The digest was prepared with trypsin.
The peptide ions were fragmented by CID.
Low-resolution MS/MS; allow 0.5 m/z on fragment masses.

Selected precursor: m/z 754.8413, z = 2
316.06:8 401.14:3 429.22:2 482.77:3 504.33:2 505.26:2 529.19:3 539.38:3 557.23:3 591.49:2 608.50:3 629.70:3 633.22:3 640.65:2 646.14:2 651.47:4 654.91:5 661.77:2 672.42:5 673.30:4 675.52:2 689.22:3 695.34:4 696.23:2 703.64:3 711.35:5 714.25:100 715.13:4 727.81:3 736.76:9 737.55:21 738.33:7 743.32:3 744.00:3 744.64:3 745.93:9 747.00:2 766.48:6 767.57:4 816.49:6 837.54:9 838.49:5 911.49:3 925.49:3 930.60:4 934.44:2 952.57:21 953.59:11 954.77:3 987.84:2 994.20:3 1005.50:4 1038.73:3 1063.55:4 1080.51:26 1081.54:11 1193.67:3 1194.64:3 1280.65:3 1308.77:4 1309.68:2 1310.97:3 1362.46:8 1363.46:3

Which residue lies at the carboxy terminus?
That is lysine (K).

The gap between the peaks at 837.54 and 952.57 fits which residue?
With a residue mass of 115.03, aspartate (D) matches the gap of 115.03.

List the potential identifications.
  AEDIQDADFEEVK [high, 99%]

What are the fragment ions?
ion	m/z
b3	316.06
b4	429.22
y4	504.33
b5-H2O	539.38
y5	651.47
y11^2+	654.91
b6	672.42
parent-H2O^2+	745.93
y6	766.48
y6 isotope	767.57
y7	837.54
y7 isotope	838.49
y8-H2O	934.44
y8	952.57
y8 isotope	953.59
b9	1005.50
y9-NH3	1063.55
y9	1080.51
y9 isotope	1081.54
y10	1193.67
y10 isotope	1194.64
y11	1308.77
y11 isotope	1309.68

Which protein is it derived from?
Chaperone protein DnaK (dnaK, A0A928GI96, Xylanibacter ruminicola), residues 629 to 641.

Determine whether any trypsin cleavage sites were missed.
None present.

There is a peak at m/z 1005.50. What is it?
The peak at m/z 1005.50 comes from b9, that is, the first 9 residues (AEDIQDADF), charge 1+.